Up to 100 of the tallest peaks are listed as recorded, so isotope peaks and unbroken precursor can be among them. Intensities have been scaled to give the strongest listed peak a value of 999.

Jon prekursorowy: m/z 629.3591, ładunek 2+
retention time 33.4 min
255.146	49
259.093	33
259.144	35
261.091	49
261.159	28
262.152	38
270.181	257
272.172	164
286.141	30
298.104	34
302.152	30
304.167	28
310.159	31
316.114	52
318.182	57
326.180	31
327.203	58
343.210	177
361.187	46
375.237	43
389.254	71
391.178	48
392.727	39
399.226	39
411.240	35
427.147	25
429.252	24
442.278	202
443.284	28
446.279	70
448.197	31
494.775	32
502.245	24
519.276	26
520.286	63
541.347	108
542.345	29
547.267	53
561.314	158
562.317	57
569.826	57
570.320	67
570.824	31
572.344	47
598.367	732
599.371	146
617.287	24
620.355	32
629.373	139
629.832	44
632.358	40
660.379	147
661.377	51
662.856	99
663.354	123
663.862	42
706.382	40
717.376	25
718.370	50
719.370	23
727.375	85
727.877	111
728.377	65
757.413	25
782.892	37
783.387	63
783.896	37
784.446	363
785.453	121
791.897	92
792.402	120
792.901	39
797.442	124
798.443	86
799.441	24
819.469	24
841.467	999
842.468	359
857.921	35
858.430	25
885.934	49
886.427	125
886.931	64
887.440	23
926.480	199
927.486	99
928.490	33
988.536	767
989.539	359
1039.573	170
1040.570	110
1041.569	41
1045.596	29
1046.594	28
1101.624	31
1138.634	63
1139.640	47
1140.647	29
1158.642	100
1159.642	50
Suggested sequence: VGIFGWGVVAPR
Confidence: near certain, 99%
Calculated mass: 1256.7030 Da
Precursor neutral mass: 1256.704 Da
Annotated peaks:
272.172: y2 +PR
343.210: y3 +A
442.278: y4 +V
541.347: y5 +V
598.367: y6 +G
784.446: y7 +W
392.727: y7 2+
841.467: y8 +G
988.536: y9 +F
494.775: y9 2+
1101.624: y10 +I
1158.642: y11 +G
270.181: b3 +VGI
717.376: b7
255.146: y2-NH3
326.180: y3-NH3
620.355: precursor-H2O 2+
261.159: internal-IF
318.182: internal-GIF
327.203: internal-GVVA
391.178: internal-FGW
448.197: internal-FGWG
443.284: y4 M+1
542.345: y5 M+1
599.371: y6 M+1
785.453: y7 M+1
842.468: y8 M+1
989.539: y9 M+1
1159.642: y11 M+1
Another precursor seems to contribute: LGMEEGEVIEHVWLSR, charge 3, m/z 628.65; its peaks: y2 262.152, b3 302.152, y3 375.237, y4 561.314, y5 660.379, y6 797.442, y7 926.480, y8 1039.573, y9 1138.634

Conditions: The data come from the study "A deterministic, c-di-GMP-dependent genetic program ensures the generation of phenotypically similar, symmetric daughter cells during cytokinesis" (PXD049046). Sample from Myxococcus xanthus. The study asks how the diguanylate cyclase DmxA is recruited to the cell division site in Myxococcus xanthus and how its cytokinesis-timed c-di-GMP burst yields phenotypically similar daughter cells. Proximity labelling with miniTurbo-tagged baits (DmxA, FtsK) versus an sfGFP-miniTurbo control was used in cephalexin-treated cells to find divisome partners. The sample: material: cells; treatment: biotin 100 µM and cephalexin 35 µg/ml; time: 4 h; medium: 1% CTT liquid medium; extract: streptavidin enrichment of biotinylated proteins, on-bead tryptic digest. Digestion: trypsin. The measurements used Orbitrap Exploris 480 as the mass spectrometer and HCD for fragmentation.